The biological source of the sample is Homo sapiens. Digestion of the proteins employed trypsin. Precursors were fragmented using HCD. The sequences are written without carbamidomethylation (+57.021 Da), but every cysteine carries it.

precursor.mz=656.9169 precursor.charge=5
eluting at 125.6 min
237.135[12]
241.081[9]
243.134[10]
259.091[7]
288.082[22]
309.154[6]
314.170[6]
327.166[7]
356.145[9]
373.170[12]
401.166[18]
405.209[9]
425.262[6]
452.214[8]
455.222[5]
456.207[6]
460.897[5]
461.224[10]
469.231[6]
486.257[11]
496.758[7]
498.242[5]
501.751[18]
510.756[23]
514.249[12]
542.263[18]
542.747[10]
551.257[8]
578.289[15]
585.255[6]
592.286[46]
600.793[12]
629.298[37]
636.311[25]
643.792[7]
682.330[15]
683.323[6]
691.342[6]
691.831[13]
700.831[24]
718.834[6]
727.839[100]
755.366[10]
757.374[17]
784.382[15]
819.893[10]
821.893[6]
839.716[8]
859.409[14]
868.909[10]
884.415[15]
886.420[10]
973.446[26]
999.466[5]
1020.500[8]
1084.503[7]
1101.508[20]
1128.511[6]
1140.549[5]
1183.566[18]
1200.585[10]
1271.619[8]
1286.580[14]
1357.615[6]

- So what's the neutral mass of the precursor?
  In daltons, 3279.548, from (m/z − 1.00728) × 5.

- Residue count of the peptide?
  28 residues in total.

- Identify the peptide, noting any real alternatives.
  1. [+43.0058]-HVMAKHSSVYPTQEELEAVQNMVSHTER (99%)

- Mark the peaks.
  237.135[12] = none
241.081[9] = internal EE-H2O
243.134[10] = internal EL
259.091[7] = internal EE
288.082[22] = none
309.154[6] = internal PTQ-H2O
314.170[6] = internal LEA
327.166[7] = internal PTQ
356.145[9] = none
373.170[12] = none
401.166[18] = none
405.209[9] = y3
425.262[6] = none
452.214[8] = b8-H2O²⁺
455.222[5] = none
456.207[6] = internal PTQE
460.897[5] = none
461.224[10] = b8²⁺
469.231[6] = none
486.257[11] = none
496.758[7] = none
498.242[5] = none
501.751[18] = b9-H2O²⁺
510.756[23] = b9²⁺
514.249[12] = none
542.263[18] = y4
542.747[10] = y9-NH3²⁺
551.257[8] = y9²⁺
578.289[15] = none
585.255[6] = internal PTQEE
592.286[46] = b10²⁺
600.793[12] = y10²⁺
629.298[37] = y5
636.311[25] = y11²⁺
643.792[7] = none
682.330[15] = b12-H2O²⁺
683.323[6] = none
691.342[6] = b12²⁺
691.831[13] = y12-H2O²⁺
700.831[24] = y12²⁺
718.834[6] = none
727.839[100] = none
755.366[10] = b13²⁺
757.374[17] = y13²⁺
784.382[15] = none
819.893[10] = b14²⁺
821.893[6] = y14²⁺
839.716[8] = none
859.409[14] = y7
868.909[10] = none
884.415[15] = b15²⁺
886.420[10] = y15²⁺
973.446[26] = y8
999.466[5] = none
1020.500[8] = b9
1084.503[7] = none
1101.508[20] = y9
1128.511[6] = none
1140.549[5] = none
1183.566[18] = b10
1200.585[10] = y10
1271.619[8] = y11
1286.580[14] = none
1357.615[6] = none